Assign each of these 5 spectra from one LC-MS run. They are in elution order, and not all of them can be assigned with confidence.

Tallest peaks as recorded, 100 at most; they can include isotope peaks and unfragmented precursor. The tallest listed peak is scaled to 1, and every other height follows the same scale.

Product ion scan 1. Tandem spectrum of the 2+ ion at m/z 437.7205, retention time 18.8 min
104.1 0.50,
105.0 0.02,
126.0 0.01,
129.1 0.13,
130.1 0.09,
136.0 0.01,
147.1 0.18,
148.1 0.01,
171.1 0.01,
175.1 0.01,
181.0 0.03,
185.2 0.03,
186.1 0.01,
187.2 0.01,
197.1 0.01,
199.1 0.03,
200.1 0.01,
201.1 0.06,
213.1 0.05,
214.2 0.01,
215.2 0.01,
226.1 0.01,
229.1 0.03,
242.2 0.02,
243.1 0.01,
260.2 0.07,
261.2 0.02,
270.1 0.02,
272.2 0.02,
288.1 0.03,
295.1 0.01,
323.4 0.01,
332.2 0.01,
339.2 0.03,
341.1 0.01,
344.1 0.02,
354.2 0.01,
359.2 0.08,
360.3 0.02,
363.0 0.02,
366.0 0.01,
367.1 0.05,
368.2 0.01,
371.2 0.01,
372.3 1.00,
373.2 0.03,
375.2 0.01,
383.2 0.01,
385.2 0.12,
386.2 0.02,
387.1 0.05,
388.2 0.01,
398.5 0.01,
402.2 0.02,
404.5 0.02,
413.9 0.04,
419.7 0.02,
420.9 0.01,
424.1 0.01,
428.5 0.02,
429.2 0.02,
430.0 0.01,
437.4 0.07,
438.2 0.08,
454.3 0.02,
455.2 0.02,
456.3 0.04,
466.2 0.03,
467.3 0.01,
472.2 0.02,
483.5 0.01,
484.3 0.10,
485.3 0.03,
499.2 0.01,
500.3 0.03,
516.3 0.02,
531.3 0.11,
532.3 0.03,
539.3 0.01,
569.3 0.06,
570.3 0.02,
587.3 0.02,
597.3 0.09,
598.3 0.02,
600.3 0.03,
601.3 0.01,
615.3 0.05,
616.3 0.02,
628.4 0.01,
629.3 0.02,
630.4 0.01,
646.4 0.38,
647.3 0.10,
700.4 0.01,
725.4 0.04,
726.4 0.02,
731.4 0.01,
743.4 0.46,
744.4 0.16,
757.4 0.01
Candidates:
1) MPN[Deamidated]GDVIK: 99%
Theoretical neutral mass: 873.4266 Da; Bond coverage: 6 of 7; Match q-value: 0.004
Annotation: y1 147.1, y2 260.2, y3 359.2, y5 531.3, y6 646.4, y7 743.4, y7²⁺ 372.3, b2 229.1, b5 516.3, b6 615.3, y1-H2O 129.1, y4-H2O 456.3, y7-H2O 725.4, b6-H2O 597.3, a2 201.1, a6 587.3, y3+i 360.3, y5+i 532.3, b6+i 616.3, y6+i 647.3, y7-H2O+i 726.4, y7+i 744.4

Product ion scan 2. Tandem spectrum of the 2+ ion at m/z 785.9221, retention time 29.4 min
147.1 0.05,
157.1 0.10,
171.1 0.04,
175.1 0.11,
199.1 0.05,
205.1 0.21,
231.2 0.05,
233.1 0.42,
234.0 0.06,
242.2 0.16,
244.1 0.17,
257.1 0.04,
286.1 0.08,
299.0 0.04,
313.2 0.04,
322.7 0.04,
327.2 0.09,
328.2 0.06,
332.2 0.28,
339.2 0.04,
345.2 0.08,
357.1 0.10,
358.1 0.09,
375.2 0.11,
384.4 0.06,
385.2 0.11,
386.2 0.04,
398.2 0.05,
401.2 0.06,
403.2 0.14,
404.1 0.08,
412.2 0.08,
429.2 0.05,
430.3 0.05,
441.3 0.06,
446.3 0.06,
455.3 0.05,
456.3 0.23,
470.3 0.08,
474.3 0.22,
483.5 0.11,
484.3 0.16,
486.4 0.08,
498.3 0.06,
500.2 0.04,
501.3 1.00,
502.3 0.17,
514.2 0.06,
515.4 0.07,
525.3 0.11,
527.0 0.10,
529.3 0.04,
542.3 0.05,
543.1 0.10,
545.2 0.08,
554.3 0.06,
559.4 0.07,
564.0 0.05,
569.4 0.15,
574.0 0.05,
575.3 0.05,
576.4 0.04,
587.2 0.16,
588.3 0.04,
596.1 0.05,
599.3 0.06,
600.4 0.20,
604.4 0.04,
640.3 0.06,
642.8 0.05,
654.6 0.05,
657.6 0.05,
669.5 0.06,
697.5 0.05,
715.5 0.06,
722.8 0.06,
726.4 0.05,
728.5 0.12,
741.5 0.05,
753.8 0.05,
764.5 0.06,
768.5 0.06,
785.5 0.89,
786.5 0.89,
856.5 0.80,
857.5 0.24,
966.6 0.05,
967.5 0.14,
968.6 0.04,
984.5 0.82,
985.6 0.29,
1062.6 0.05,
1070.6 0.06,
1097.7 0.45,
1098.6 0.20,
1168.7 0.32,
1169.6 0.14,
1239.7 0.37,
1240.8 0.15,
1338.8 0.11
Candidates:
1) TMVAALQAGQVPTQR: 99%
Theoretical neutral mass: 1569.8297 Da; Bond coverage: 10 of 14; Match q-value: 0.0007
Annotation: y1 175.1, y4 501.3, y5 600.4, y6 728.5, y8 856.5, y9 984.5, y10 1097.7, y11 1168.7, y12 1239.7, y13 1338.8, b2 233.1, b3 332.2, b4 403.2, b5 474.3, b6 587.2, b7 715.5, b11 1070.6, y1-H2O 157.1, y2-NH3 286.1, y4-NH3 484.3, y9-H2O 966.6, y9-NH3 967.5, b4-H2O 385.2, b5-H2O 456.3, b6-H2O 569.4, a2 205.1, a4 375.2, a5 446.3, a6 559.4, y4+i 502.3, b6+i 588.3, y8+i 857.5, y9-NH3+i 968.6, y9+i 985.6, y10+i 1098.6, y11+i 1169.6, y12+i 1240.8

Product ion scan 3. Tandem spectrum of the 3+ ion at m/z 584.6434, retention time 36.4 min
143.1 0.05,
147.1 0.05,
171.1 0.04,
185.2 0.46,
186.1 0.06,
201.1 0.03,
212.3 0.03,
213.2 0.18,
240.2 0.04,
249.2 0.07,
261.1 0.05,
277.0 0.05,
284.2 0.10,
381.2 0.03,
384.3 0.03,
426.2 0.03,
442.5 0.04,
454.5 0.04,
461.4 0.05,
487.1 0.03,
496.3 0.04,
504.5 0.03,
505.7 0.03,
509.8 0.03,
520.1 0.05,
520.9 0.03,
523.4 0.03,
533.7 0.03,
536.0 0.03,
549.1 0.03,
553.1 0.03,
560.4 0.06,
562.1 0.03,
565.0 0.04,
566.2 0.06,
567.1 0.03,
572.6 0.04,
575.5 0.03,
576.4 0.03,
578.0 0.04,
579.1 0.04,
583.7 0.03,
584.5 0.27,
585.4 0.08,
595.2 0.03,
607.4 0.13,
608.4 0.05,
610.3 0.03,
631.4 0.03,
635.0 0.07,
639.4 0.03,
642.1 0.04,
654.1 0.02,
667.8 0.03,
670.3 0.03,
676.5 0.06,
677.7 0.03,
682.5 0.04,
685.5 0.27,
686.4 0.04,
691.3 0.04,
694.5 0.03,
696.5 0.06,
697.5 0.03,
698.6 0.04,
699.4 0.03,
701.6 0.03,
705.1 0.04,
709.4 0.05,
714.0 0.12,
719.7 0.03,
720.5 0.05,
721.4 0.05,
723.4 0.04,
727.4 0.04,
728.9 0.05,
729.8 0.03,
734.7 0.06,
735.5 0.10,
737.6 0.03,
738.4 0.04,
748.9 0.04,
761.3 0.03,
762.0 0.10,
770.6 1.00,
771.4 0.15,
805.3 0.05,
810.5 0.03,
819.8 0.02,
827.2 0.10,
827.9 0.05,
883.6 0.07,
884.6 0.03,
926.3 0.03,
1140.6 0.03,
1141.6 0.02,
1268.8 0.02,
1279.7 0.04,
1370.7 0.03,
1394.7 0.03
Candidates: unassigned

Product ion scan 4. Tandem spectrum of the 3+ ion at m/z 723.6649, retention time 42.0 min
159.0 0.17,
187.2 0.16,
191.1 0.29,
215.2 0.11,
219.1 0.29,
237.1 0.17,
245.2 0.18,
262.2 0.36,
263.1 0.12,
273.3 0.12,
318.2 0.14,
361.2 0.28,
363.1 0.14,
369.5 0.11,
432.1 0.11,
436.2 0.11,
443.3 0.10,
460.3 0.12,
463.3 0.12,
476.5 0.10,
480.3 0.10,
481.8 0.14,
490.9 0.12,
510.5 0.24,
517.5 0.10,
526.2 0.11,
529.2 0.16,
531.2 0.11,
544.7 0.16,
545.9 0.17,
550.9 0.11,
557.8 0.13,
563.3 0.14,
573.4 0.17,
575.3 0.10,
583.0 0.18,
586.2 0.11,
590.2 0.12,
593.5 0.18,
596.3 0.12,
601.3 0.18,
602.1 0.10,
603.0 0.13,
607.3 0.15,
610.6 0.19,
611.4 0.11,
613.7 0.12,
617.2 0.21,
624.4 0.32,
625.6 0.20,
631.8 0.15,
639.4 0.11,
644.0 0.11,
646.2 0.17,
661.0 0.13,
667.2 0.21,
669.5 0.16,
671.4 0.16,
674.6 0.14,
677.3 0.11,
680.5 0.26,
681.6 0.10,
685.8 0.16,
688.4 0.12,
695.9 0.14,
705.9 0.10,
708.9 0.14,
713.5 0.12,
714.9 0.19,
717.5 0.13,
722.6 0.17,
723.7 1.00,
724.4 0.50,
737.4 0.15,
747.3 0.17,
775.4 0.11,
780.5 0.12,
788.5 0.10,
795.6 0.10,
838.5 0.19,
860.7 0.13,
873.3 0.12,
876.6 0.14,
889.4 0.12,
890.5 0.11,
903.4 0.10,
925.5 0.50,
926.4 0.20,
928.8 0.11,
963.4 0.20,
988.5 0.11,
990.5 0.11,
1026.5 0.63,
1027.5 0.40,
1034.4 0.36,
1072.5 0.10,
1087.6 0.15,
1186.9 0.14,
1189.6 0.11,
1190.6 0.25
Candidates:
1) AFVNNAM[Oxidation]DTYTSTLNFTDK: 99%
Theoretical neutral mass: 2167.9732 Da; Bond coverage: 13 of 18; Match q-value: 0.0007
Annotation: y2 262.2, y3 363.1, y4 510.5, y5 624.4, y6 737.4, y7 838.5, y8 925.5, y9 1026.5, y10 1189.6, y11²⁺ 646.2, b2 219.1, b3 318.2, b6 617.2, b9²⁺ 490.9, b7-NH3 747.3, a2 191.1, y9+i 1027.5

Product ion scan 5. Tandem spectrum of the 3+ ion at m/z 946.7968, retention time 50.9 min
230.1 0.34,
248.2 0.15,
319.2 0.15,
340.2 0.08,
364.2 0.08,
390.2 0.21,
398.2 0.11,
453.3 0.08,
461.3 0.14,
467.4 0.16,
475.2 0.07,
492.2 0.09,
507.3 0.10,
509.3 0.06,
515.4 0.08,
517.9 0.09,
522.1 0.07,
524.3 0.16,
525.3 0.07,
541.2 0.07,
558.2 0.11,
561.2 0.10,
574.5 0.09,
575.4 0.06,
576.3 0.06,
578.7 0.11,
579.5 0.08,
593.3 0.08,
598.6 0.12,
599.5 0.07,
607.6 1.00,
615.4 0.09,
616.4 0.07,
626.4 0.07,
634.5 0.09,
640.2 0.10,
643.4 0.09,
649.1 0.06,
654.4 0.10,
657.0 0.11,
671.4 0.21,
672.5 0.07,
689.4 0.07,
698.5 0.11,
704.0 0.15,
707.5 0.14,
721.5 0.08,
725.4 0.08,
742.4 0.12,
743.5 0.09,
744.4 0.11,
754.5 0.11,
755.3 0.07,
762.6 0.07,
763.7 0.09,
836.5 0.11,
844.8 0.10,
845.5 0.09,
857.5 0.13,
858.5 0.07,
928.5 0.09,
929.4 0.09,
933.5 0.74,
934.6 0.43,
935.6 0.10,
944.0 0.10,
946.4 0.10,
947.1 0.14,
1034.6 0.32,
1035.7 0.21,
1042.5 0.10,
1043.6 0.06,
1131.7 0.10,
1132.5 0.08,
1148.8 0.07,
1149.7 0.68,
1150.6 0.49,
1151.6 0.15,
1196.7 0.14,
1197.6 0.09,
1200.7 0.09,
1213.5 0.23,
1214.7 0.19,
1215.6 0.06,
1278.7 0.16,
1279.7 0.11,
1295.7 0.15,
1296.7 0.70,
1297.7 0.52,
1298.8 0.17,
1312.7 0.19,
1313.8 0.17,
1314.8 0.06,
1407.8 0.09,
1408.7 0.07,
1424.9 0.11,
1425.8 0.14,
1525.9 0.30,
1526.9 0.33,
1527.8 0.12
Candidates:
1) IAGPNAFADANNGVTQFDTPDFLAAATK selected as M+1: 99%
Theoretical neutral mass: 2836.3668 Da; Bond coverage: 21 of 27; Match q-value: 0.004
Annotation: y2 248.2, y3 319.2, y4 390.2, y5 461.3, y6 574.5, y7 721.5, y8 836.5, y9 933.5, y9²⁺ 467.4, y10 1034.6, y10²⁺ 517.9, y11 1149.7, y12 1296.7, y12²⁺ 649.1, y13 1424.9, y14 1525.9, y14²⁺ 763.7, b5 453.3, b6 524.3, b7 671.4, b8 742.4, b9 857.5, b10 928.5, b11 1042.5, b13 1213.5, b13²⁺ 607.6, b14 1312.7, b14²⁺ 657.0, b15²⁺ 707.5, y14-H2O²⁺ 754.5, b6-NH3 507.3, b7-NH3 654.4, b8-NH3 725.4, b15-H2O²⁺ 698.5, b16-H2O²⁺ 762.6, b19-H2O²⁺ 944.0, a7 643.4, b26²⁺ or b14-NH3 1295.7, b6+i 525.3, b7+i 672.5, b9+i 858.5, y9+i 934.6, y10+i 1035.7, b11+i 1043.6, y11+i 1150.6, b13+i 1214.7, y12+i 1297.7, b14+i 1313.8, y14+i 1526.9

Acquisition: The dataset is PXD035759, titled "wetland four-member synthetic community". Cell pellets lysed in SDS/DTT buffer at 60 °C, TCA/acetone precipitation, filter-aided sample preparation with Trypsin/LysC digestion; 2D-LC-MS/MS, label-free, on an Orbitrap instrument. The sample: organism: Ruminiclostridium cellulolyticum + Desulfovibrio vulgaris + Methanospirillum hungatei + Methanosaeta concilii; strain: H10 + Hildenborough + JF-1 + GP6; material: cells (quad-culture cell pellet); medium: modified VM medium with 10 g/L cellulose. Proteins were subjected to digestion with trypsin. The instrument was LTQ Orbitrap Elite, and the fragmentation method was HCD. Fragment m/z values are accurate only to about 0.5.